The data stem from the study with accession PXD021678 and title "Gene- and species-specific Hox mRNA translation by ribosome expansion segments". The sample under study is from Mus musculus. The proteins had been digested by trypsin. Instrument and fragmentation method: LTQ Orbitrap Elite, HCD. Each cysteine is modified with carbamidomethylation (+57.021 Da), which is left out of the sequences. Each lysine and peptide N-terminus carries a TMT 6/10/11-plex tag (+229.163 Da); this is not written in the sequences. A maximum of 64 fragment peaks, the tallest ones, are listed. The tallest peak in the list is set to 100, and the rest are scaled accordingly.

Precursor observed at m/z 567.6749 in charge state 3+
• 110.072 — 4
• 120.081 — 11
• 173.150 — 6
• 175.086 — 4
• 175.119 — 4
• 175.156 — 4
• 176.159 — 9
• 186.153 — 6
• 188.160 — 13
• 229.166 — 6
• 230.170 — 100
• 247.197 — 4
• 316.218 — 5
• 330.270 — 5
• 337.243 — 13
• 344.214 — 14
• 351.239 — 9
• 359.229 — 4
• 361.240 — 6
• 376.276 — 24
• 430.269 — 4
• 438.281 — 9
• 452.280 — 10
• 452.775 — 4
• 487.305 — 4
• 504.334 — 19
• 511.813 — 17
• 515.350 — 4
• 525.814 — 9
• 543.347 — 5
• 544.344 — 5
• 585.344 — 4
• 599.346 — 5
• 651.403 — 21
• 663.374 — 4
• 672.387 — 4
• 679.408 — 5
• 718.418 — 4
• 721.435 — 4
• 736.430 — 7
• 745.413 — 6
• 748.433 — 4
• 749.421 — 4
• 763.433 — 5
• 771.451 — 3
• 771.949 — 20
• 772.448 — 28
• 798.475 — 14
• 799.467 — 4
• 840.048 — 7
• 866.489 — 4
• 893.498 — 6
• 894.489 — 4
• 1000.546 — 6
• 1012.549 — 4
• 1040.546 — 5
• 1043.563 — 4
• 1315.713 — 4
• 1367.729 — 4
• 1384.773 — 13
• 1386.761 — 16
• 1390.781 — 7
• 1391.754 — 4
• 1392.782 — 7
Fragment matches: 120.08 (imm F) | 230.17 (whole tag) | 316.22 (a1) | 344.21 (b1) | 351.24 (b2 2+) | 376.28 (y1) | 452.28 (b3 2+) | 487.31 (y2-NH3) | 504.33 (y2) | 525.81 (b4 2+) | 599.35 (b5 2+) | 651.40 (y3) | 663.37 (b6 2+) | 679.41 (y6 2+) | 798.48 (y4) | 1000.55 (y5)
Suggested sequence: NKW(+15.99)FFQK
Confidence: 0.90
Mods: oxidation on W3
Chemical formula: C74[13C]12H128N15[15N]3O17
Theoretical neutral mass: 1700.0018 Da
Error: +0.6 ppm
Explained intensity: 45%
Bonds covered: 6 of 6
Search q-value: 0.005
Protein's organism: Mus musculus
Neutral mass: 1700.003 Da